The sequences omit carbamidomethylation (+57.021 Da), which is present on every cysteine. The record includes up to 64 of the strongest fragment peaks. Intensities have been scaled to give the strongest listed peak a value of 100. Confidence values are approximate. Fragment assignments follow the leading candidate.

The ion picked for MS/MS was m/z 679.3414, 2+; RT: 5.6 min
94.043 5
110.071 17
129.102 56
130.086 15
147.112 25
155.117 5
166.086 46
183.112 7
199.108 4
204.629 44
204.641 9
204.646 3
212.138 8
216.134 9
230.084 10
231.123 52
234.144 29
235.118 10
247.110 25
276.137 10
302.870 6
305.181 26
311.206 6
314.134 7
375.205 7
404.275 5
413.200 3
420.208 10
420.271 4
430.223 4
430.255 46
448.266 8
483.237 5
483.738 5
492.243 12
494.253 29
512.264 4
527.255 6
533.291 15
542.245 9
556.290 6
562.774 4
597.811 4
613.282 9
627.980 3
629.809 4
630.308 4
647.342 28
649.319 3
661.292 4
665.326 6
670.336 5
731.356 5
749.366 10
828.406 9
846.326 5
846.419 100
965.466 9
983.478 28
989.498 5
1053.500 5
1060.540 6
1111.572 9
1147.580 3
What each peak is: y1 (147.112); y2 (234.144); y3 (305.181); y4 (420.208); y5 (533.291); y7 (749.366); y8 (846.419); y9 (983.478); y9(2+) (492.243); y10 (1111.572); y10(2+) (556.290); y11(2+) (629.809); b2 (247.110); b3 (375.205); b4 (512.264); b7(2+) (413.200); b9 (1053.500); b9(2+) (527.255); b10(2+) (562.774); y1-H2O (129.102); y1-NH3 (130.086); y2-H2O (216.134); y6-H2O (630.308); y7-H2O (731.356); y8-H2O (828.406); y9-H2O (965.466); y9-H2O(2+) (483.237); y11-CH4SO(2+) (597.811); b2-CH4SO (183.112); b3-CH4SO (311.206); b4-CH4SO (448.266); b4-H2O (494.253); b9-CH4SO (989.498); b10-CH4SO (1060.540); p-CH4SO(2+) (647.342); p-H2O(2+) (670.336); int. PT (199.108); int. HP (235.118); int. M[Oxidation]K (276.137); int. PTD (314.134); int. PTDLD (542.245); int. PTDLDA (613.282); H immonium (110.071); y9-H2O(2+) 13C (483.738)
Peptide call: VM[Oxidation]KHPTDLDASK (firm, 99%)
Modified residues: oxidation on M2; Elemental formula: C57H96N16O20S; Calculated mass: 1356.6708 Da; Mass error: -1.8 ppm; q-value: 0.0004; Protein: Creatine kinase S-type, mitochondrial (Ckmt2, Q6P8J7); Protein positions: 138-149; Precursor neutral mass: 1356.668 Da

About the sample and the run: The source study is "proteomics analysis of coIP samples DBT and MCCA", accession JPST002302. Taxon: Mus musculus. Conditions of this sample: treatment: anti-MCCA antibody pull-down. The enzyme used for digestion was trypsin. MS2 spectra: HCD, acquired on Q Exactive.